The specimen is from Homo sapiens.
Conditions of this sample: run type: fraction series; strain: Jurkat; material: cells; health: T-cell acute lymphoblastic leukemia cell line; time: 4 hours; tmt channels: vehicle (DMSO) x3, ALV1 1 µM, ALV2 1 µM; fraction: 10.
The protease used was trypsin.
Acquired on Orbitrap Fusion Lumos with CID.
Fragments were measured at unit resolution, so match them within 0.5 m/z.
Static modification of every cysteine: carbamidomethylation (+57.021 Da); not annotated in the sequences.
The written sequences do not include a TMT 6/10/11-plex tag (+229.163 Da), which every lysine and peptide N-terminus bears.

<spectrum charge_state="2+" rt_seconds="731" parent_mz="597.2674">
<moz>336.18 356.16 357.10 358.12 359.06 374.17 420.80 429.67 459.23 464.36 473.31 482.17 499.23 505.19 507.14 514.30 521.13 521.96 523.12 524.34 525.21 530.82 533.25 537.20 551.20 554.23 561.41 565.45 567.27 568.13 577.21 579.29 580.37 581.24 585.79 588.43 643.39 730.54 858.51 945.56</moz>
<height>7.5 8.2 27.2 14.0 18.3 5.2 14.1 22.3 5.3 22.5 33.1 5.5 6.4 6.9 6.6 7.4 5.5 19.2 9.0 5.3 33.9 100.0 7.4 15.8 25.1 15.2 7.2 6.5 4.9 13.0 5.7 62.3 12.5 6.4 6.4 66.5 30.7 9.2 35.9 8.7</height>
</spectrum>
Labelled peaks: 336.18 (y3) | 464.36 (y4) | 551.20 (y5) | 514.30 (b2) | 643.39 (b3) | 730.54 (b4) | 858.51 (b5) | 945.56 (b6) | 473.31 (b6++) | 530.82 (b7++) | 533.25 (y5-H2O) | 588.43 (prec-H2O++)
Top candidate: HFESQSDD (secure)
Elemental formula: C47[13C]4H73N12[15N]O20 | Calculated mass: 1192.5199 Da | Error: +0.3 ppm | Matched intensity: 49% | Bonds covered: 6 of 7 | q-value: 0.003 | From protein: Caspase-7 (CASP7, P55210) | Protein positions: 272-279 | Protein's organism: Homo sapiens | Measured neutral mass: 1192.520 Da | Specificity: one end was not made by the enzyme | Order not shown by the fragments: H1-F2